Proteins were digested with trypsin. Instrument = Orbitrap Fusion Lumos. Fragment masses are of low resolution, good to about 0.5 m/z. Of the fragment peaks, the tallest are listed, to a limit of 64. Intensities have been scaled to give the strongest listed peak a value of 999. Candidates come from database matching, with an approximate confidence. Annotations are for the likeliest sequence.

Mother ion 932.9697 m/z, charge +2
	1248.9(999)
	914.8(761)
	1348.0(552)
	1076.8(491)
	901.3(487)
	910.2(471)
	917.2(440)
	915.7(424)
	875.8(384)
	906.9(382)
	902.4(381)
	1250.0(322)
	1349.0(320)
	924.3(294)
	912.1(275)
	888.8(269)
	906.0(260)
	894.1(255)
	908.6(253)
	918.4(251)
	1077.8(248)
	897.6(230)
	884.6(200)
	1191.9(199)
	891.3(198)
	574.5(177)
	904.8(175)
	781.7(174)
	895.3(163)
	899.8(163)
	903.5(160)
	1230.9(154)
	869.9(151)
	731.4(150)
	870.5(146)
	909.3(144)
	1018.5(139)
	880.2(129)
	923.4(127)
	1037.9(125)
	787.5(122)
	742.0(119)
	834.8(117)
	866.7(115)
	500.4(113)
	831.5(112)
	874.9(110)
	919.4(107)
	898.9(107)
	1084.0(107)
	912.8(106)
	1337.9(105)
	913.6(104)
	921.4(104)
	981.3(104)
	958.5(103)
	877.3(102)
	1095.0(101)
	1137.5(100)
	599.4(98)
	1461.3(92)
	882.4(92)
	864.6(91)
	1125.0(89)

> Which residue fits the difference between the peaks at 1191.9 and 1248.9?
The separation is 57.0, consistent with glycine (G) at residue mass 57.0.

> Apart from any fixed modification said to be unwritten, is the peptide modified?
No, none.

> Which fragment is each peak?
574.5,y5
1076.8,y10
1191.9,y11 +D
1248.9,y12 +G
1348.0,y13 +V
781.7,y15²⁺ +TI
875.8,y17²⁺ +ST
1230.9,y12-H2O
500.4,b5-H2O
599.4,b6-H2O
924.3,precursor-H2O²⁺
1077.8,y10 13C
1250.0,y12 13C
1349.0,y13 13C

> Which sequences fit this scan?
DSTTIVGDGSTQEAVTKR (99%)

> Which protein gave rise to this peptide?
RuBisCO large subunit-binding protein subunit beta, chloroplastic (SELMODRAFT_271545, D8SG19), residues 376 to 393 (not unique: other genes encoding it, 1).